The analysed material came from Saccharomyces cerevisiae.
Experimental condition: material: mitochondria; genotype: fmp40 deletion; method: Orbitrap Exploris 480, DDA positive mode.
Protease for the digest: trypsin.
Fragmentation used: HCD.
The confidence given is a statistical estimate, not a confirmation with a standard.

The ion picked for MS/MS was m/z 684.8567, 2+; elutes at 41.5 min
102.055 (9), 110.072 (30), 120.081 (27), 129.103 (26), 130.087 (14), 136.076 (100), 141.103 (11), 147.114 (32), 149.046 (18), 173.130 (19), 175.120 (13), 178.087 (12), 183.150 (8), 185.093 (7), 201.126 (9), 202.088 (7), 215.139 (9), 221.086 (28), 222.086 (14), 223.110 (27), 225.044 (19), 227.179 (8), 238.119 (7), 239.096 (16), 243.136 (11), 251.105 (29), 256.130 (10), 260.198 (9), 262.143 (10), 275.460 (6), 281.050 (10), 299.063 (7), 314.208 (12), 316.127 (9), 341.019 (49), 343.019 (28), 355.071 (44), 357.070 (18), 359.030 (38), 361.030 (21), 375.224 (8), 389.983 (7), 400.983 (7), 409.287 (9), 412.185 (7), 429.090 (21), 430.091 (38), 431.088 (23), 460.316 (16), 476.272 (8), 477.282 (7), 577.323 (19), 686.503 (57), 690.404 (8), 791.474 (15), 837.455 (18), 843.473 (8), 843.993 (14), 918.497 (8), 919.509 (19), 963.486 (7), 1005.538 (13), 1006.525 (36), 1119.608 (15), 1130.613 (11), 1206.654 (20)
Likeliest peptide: YSLSNNITTLDK (0.99)
Chemical formula: C59H97N15O22; Theoretical neutral mass: 1367.6933 Da; Bond coverage: 9 of 11; Precursor neutral mass: 1367.699 Da; Order not shown by the fragments: Y1-S2
Peak assignments:
129.103  y1-H2O
130.087  y1-NH3
136.076  imm(Y)
147.114  y1
223.110  a2
251.105  b2
262.143  y2
316.127  int SNN
375.224  y3
476.272  y4
577.323  y5
690.404  y6
918.497  y8
1005.538  y9